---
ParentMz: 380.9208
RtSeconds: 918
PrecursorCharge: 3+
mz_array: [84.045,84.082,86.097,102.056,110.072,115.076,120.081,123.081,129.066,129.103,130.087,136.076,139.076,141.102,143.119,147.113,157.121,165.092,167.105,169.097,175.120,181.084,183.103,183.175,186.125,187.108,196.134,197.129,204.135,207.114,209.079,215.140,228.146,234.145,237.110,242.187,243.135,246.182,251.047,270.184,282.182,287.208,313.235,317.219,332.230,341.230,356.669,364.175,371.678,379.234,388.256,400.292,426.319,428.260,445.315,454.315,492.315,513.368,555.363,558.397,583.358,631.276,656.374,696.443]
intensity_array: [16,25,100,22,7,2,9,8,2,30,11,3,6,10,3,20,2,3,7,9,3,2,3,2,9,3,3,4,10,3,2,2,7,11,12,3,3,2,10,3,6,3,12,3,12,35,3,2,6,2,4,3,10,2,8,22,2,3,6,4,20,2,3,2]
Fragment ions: 84.045 -> immonium E-H2O, 84.082 -> immonium K-NH3, 86.097 -> immonium L/I, 102.056 -> immonium E, 129.103 -> y1-H2O+, 130.087 -> y1-NH3+, 147.113 -> y1+, 215.140 -> internal LE-CO, 228.146 -> b2+, 243.135 -> internal LE, 313.235 -> a3+, 332.230 -> y2+, 341.230 -> b3+, 426.319 -> a4+, 445.315 -> y3+, 454.315 -> b4+, 555.363 -> a5+, 558.397 -> y4+, 583.358 -> b5+, 696.443 -> b6+
Leading candidate: RAILEILK[Carbamidomethyl]K, probability 70%; else another sequence or form, probability 30%

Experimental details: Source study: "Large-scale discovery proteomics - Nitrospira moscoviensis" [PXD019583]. Source organism: Nitrospira moscoviensis. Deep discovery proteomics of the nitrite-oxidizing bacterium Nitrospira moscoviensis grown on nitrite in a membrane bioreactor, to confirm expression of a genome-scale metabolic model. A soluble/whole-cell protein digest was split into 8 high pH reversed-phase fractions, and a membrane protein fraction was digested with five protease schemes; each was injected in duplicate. Sample details: strain: M-1; genome: NZ_CP011801.1; material: cells; medium: NOB mineral salts medium with nitrite; setting: membrane bioreactor, steady state; extract: membrane protein fraction (DDM solubilised). Digestion: trypsin. The instrument used was Q Exactive.